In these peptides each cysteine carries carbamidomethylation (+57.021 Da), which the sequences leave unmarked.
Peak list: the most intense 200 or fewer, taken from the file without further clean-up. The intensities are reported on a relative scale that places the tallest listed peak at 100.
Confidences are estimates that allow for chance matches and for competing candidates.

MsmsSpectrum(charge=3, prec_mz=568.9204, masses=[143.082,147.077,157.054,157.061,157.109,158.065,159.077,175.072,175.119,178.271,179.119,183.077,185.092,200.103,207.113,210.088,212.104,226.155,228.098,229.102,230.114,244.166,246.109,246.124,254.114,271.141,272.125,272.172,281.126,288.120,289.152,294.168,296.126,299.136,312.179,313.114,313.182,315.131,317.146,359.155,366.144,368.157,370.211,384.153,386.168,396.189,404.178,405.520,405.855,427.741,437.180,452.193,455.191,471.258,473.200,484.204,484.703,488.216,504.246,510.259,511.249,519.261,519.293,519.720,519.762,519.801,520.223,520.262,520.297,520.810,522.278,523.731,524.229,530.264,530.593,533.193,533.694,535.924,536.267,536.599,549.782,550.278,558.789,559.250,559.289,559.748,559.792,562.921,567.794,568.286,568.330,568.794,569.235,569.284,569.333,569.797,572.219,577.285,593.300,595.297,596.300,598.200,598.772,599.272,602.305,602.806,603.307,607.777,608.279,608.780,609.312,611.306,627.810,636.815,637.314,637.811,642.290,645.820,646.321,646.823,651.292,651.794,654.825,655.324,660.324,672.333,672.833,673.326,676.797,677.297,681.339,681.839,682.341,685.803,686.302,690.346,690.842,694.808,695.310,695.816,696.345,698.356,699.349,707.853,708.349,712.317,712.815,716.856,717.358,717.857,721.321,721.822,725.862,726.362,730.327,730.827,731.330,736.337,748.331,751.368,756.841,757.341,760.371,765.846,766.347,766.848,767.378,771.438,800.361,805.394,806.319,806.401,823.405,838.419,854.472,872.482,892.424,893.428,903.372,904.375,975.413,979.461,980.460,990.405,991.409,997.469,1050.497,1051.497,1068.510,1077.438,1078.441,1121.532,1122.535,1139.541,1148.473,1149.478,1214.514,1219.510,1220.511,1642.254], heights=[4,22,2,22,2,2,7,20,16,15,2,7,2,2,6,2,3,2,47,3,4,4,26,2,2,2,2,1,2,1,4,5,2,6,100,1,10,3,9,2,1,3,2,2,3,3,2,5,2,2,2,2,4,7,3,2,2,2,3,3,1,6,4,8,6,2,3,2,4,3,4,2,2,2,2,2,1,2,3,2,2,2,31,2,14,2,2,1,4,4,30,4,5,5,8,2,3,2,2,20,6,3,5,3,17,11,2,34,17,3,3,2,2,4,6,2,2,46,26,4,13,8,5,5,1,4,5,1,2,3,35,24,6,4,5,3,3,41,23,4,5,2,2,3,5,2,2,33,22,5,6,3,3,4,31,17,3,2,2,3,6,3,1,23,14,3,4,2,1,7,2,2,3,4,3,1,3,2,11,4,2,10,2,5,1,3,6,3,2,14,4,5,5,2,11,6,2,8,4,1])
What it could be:
#1 SSAASSPAAGRS[+79.9663]PADHR, 99%
Formula: C64H106N25O28P
Error: +1.0 ppm
Intensity explained: 56%
Observed mass: 1703.739 Da
Ions assigned:
int(AA)	143.082
a2	147.077
b2-H2O	157.061
y1-H2O	157.109
b2-H2O 13C	158.065
int(SA)	159.077
b2	175.072
y1	175.119
int(SP)	185.092
int(AAG)	200.103
int(SAA-H2O)	212.104
b3-H2O	228.098
b3-H2O 13C	229.102
int(SAA)	230.114
b3	246.109
int(SSP-H2O)	254.114
int(SSP)	272.125
a4	289.152
y2-H2O	294.168
b4-H2O	299.136
y2	312.179
y2 13C	313.182
b4	317.146
b5-H2O	386.168
b5	404.178
b6-H2O	473.200
y8++	488.216
y10-H3PO4++	510.259
y9++	523.731
y9++ 13C	524.229
precursor-H3PO4+++	536.267
precursor-H3PO4+++ 13C	536.599
y11-H3PO4++	558.789
y10++	559.250
y11-H3PO4++ 13C	559.289
y10++ 13C	559.748
y11-H3PO4++ 13C2	559.792
precursor-H2O+++	562.921
y5-H2O	577.285
y5	595.297
y5 13C	596.300
y11-H2O++	598.772
y11-H2O++ 13C	599.272
y12-H3PO4++	602.305
y12-H3PO4++ 13C	602.806
y12-H3PO4++ 13C2	603.307
y11++	607.777
y11++ 13C	608.279
y11++ 13C2	608.780
y12-H2O++	642.290
y13-H3PO4++	645.820
y13-H3PO4++ 13C	646.321
y13-H3PO4++ 13C2	646.823
y12++	651.292
y12++ 13C	651.794
y14-H3PO4++	681.339
y14-H3PO4++ 13C	681.839
y14-H3PO4++ 13C2	682.341
y13-H2O++	685.803
y13-NH3++	686.302
y13++	694.808
y13++ 13C	695.310
y13++ 13C2	695.816
y14-H2O++	721.321
y14-H2O++ 13C	721.822
y16-H3PO4++	760.371
y16-H2O++	800.361
y8	975.413

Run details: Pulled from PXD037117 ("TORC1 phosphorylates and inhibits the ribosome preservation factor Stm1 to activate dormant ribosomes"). Species listed for the study: Saccharomyces cerevisiae and Homo sapiens. Tandem mass spectra were obtained on Orbitrap Fusion Lumos.